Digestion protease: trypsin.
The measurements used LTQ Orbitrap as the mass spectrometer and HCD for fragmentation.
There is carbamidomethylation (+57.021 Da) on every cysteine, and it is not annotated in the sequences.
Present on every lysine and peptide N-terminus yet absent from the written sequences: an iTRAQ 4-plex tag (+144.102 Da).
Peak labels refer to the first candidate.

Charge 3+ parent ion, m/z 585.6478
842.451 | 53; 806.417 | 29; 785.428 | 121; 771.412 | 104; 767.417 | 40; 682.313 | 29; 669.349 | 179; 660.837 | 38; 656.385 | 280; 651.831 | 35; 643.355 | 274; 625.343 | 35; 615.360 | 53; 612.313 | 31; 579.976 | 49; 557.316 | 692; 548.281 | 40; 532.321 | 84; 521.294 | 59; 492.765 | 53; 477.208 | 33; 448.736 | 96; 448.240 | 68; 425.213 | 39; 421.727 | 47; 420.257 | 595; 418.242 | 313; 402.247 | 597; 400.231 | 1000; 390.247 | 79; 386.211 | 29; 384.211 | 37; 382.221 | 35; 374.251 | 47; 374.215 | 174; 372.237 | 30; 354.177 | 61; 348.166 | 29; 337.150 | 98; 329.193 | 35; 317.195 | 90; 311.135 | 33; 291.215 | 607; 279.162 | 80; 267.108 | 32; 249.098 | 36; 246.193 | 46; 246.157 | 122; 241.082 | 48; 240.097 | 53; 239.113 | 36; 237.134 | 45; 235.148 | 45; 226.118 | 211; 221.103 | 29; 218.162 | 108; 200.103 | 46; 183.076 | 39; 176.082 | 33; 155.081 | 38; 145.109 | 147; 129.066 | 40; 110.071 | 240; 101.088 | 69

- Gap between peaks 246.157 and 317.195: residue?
  Observed difference: 71.038. Matching residue: alanine (A). Residue mass: 71.037.

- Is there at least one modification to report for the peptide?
  No, nothing to report.

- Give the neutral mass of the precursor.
  Neutral mass = 3 × (m/z − 1.00728) = 1753.922 Da.

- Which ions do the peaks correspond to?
  y1 at 291.215, y2 at 420.257, y3 at 557.316, y3^2+ at 279.162, y4 at 656.385, y5 at 785.428, y7^2+ at 492.765, y10^2+ at 669.349, b1 at 246.157, b2 at 317.195, b3 at 418.242, b5 at 643.355, b6 at 771.412, b7 at 842.451, y2-H2O at 402.247, y5-H2O at 767.417, y5-H2O^2+ at 384.211, y6-H2O^2+ at 448.240, y6-NH3^2+ at 448.736, y8-NH3^2+ at 548.281, y9-NH3^2+ at 612.313, y10-NH3^2+ at 660.837, b3-H2O at 400.231, b5-H2O at 625.343, a1 at 218.162, a3 at 390.247, a5 at 615.360, precursor-NH3^3+ at 579.976, QA internal at 200.103, PQ internal at 226.118, VH internal at 237.134, HE-CO internal at 239.113, HE-H2O internal at 249.098, HE internal at 267.108, PQQ internal at 354.177, PQQA internal at 425.213, PQQAQE internal at 682.313, Imm-H at 110.071, intact tag at 145.109

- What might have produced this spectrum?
  TATPQQAQEVHEK (almost certain)

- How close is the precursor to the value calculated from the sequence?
  Error in ppm: +0.8 (calculated m/z 585.6474).

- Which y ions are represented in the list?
  y1, y2, y3, y4, y5, y7 and y10.

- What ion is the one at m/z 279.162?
  m/z 279.162 = y3^2+; the last 3 residues (HEK), charge 2+.

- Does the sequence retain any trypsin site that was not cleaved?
  No missed cleavages.